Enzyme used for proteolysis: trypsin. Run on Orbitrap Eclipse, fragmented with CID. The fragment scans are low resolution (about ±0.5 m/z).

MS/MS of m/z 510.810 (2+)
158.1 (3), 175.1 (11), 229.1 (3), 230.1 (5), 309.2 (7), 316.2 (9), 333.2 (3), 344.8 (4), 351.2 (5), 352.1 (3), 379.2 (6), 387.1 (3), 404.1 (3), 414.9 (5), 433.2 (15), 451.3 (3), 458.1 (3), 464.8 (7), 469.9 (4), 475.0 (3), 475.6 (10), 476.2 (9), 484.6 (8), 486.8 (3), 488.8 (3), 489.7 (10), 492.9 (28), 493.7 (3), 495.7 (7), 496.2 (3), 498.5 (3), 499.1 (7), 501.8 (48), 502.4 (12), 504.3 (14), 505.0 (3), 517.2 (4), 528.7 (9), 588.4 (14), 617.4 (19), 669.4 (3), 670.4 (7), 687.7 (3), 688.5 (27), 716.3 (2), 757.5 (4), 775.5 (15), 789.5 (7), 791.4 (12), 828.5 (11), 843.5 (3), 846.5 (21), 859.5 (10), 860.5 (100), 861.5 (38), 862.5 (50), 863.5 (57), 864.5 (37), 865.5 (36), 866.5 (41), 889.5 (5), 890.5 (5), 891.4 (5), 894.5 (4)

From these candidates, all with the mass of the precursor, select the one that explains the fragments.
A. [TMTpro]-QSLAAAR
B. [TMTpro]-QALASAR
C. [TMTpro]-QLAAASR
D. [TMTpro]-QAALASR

Chosen: B ([TMTpro]-QALASAR).

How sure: secure, 99%
Fragment matches: 158.1 y1-NH3; 175.1 y1; 229.1 y2-NH3; 316.2 y3-NH3; 333.2 y3; 387.1 y4-NH3; 404.1 y4; 433.2 b1; 476.2 a2; 501.8 precursor-H2O²⁺; 504.3 b2; 517.2 y5; 588.4 y6; 617.4 b3; 670.4 b4-H2O; 688.5 b4; 757.5 b5-H2O; 775.5 b5; 828.5 b6-H2O; 846.5 b6